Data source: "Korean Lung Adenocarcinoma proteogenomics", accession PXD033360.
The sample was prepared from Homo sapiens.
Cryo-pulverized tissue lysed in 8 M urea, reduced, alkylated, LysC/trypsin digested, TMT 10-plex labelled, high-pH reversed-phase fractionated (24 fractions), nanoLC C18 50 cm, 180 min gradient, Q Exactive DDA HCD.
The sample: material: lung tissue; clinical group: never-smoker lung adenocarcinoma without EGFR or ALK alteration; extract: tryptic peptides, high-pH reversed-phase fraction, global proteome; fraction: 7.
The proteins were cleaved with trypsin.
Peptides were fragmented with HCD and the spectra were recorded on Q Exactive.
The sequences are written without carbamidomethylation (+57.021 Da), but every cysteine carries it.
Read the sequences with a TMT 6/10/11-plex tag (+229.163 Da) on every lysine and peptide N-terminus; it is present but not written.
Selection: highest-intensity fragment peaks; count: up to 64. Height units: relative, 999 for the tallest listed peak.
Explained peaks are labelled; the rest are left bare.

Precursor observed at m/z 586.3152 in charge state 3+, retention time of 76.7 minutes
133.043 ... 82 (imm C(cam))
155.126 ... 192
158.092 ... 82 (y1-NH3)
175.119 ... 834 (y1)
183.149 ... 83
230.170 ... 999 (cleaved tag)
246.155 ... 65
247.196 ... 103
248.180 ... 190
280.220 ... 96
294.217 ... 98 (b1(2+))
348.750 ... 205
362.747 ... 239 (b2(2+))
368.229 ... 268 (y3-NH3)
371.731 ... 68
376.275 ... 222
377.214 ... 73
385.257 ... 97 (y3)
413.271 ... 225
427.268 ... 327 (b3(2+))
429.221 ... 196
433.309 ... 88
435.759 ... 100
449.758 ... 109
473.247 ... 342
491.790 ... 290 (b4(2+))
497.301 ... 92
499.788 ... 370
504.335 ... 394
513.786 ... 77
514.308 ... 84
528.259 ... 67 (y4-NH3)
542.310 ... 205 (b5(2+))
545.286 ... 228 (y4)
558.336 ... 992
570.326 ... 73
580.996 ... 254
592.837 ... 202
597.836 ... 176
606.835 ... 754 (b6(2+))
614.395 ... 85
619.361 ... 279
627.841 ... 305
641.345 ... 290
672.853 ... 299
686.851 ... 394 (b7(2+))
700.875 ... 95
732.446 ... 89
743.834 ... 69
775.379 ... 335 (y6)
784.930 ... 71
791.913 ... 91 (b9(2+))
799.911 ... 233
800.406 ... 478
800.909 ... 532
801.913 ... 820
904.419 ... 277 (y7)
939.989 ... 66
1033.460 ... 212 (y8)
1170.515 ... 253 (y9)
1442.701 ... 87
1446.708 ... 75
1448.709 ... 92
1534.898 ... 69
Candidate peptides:
* KHEETECPLR (0.90)
Modified residues: only the fixed ones
Elemental formula: C69[13C]8H127N19[15N]2O23S
Bond coverage: 8 of 9
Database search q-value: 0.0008
Source protein: TRAF-type zinc finger domain-containing protein 1 (TRAFD1, O14545)
Location: 77-86
Residues the ladder does not order: P8-L9